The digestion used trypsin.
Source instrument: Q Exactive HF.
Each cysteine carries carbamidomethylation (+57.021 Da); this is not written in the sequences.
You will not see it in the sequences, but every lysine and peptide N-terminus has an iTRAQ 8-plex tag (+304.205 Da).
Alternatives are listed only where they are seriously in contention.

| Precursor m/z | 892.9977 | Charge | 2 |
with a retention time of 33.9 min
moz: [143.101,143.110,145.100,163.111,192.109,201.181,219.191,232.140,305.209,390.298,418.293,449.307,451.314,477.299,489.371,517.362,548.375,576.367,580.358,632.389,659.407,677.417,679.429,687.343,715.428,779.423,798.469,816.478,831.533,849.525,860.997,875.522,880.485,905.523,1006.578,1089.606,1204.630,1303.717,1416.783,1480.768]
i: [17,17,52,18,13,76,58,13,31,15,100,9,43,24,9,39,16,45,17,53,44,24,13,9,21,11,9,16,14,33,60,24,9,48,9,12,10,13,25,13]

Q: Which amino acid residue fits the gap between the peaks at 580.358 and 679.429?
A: Gap of 99.071 observed, consistent with residue mass 99.068 for valine (V).

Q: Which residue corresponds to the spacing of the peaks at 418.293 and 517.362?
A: Peak-to-peak difference 99.069; matches valine (V), residue mass 99.068.

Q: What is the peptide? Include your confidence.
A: LVDM[Oxidation]TPEVEK
Confidence: 0.99
Competing matches: n/a

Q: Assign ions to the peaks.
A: 305.209 cleaved tag, 390.298 a1, 418.293 b1, 451.314 y1, 489.371 a2, 517.362 b2, 580.358 y2, 632.389 b3, 679.429 y3, 715.428 b4-CH4SO, 779.423 b4, 816.478 b5-CH4SO, 860.997 precursor-CH4SO^2+, 880.485 b5, 905.523 y5, 1006.578 y6, 1089.606 y7-CH4SO, 1204.630 y8-CH4SO

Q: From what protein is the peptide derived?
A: Uncharacterized protein (C7M84_014945, A0A423SS33), residues 68 to 77.

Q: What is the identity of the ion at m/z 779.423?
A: It is b4 at m/z 779.423: the first 4 residues (LVDM), charge 1+.

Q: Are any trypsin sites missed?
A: Count: 0.